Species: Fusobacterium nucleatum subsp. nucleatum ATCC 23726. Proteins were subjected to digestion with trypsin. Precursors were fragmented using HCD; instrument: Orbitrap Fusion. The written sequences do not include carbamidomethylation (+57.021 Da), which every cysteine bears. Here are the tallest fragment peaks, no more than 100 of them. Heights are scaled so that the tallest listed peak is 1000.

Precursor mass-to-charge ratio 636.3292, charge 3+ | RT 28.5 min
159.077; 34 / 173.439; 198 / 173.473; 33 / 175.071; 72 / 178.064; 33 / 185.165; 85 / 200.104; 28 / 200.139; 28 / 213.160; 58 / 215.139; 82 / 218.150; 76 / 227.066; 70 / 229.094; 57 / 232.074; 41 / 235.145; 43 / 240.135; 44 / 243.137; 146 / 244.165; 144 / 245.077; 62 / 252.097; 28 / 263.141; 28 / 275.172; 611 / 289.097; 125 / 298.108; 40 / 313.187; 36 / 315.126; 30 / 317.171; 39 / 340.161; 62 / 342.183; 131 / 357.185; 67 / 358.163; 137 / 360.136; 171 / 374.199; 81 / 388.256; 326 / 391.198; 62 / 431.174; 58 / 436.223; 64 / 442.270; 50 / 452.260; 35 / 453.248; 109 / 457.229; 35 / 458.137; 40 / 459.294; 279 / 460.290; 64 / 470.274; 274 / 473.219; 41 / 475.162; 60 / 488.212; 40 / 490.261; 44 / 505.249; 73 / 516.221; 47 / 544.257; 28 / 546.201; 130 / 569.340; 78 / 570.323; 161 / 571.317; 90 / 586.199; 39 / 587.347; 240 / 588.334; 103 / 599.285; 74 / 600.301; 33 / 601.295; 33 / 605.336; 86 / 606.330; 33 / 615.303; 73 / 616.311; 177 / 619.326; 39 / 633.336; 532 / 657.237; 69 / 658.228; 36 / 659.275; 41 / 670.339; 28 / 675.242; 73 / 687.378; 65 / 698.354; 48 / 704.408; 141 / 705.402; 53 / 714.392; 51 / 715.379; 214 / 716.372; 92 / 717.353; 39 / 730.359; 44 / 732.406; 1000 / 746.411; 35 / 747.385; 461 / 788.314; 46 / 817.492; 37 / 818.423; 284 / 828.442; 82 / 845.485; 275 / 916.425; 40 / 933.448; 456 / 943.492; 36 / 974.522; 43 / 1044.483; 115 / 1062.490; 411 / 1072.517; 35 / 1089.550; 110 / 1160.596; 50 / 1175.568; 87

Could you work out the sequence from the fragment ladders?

In neutral form, the 3+ precursor at m/z 636.3292 has a mass of 1905.966 Da.

Beginning at water plus a proton (19.018), read the y ions from the C-terminus:
y2 218.150: +199.132 = a gap (could be A + K, in either order)
y3 275.172: +57.022 = G
y4 388.256: +113.084 = L/I
y5 459.294: +71.038 = A
y6 587.347: +128.053 = Q
y7 747.385: +160.038 = C(+57.02)
y8 818.423: +71.038 = A
y9 933.448: +115.025 = D
y10 1062.490: +129.042 = E
y11 1175.568: +113.078 = L/I
Last y ion to MH+: 731.41 = unidentified residues

The b-ion series, read from the N-terminus, with a start of 1.007 (one proton):
b 357.185: +356.178 = unidentified residues
b 470.274: +113.089 = L/I
b 633.336: +163.062 = Y
b 732.406: +99.070 = V
b 845.485: +113.079 = L/I
b 974.522: +129.037 = E
b 1089.550: +115.028 = D
b 1160.596: +71.046 = A

What the steps support is (356.178 Da)LYVLEDACQALG(199.132 Da); they leave the rest open. L stands for leucine or isoleucine, which have the same mass.

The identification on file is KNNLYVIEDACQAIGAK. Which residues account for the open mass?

356.178: KNN, 356.181 by calculation
199.132: AK, 199.132 by calculation
Peptide mass: 1905.962 Da (calculated).

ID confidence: very strong
Explained peaks: 185.17: int. VI-CO; 200.10: int. QA; 200.14: y2-H2O; 213.16: int. VI; 215.14: int. IE-CO; 218.15: y2; 227.07: int. ED-H2O; 229.09: int. NN; 232.07: int. AC; 235.15: int. YV-CO; 243.14: int. IE; 245.08: int. ED; 263.14: int. YV; 275.17: y3; 289.10: int. CQ; 313.19: int. QAI; 317.17: b5^2; 340.16: b3-NH3; 357.19: b3; 358.16: int. IED; 360.14: int. ACQ; 374.20: y7^2; 388.26: y4; 391.20: int. NLY; 431.17: int. ACQA; 442.27: y5-NH3; 452.26: b4-H2O; 453.25: b4-NH3; 457.23: int. VIED; 459.29: y5; 470.27: b4; 473.22: int. CQAI; 475.16: int. DACQ; 570.32: y6-NH3; 587.35: y6; 616.31: b5-NH3; 633.34: b5; 704.41: a6; 714.39: b6-H2O; 715.38: b6-NH3; 730.36: y7-NH3; 732.41: b6; 747.39: y7; 817.49: a7; 818.42: y8; 845.49: b7; 916.43: y9-NH3; 933.45: y9; 974.52: b8; 1044.48: y10-H2O; 1062.49: y10; 1089.55: b9; 1160.60: b10; 1175.57: y11